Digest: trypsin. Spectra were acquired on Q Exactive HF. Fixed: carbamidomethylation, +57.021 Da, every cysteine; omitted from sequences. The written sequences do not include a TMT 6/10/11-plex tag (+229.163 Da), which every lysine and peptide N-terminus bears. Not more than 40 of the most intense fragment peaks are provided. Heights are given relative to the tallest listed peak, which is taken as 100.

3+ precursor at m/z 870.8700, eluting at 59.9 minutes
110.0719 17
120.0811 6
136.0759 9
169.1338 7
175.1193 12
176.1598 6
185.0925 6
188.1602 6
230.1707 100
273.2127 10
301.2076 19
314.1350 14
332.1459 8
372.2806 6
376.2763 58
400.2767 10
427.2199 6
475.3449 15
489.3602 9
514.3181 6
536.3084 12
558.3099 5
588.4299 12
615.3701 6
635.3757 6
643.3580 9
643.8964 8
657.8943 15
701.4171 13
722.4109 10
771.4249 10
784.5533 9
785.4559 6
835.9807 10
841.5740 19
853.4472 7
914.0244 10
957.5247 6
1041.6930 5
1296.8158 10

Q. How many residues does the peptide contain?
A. The peptide has 20 residues.

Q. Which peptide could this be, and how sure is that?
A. AVNEAGVSKPSATVGPVIVK
Confidence: very high
Alternative assignments: none in contention

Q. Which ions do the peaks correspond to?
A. 376.28 = y1 | 475.34 = y2 | 588.43 = y3 | 784.55 = y5 | 841.57 = y6 | 1041.69 = y8 | 1296.82 = y11 | 301.21 = b1 | 400.28 = b2 | 514.32 = b3 | 643.36 = b4 | 771.42 = b6 | 957.52 = b8 | 657.89 = b9^2 | 785.46 = b12^2 | 835.98 = b13^2 | 914.02 = b15^2 | 273.21 = a1 | 372.28 = a2 | 615.37 = a4 | 185.09 = int. PS | 230.17 = tag ion

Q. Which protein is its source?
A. Titin (Ttn, A2ASS6), residues 17882 to 17901.

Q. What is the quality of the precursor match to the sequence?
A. The theoretical value, m/z 870.8648, yields a relative error of +6.0 ppm.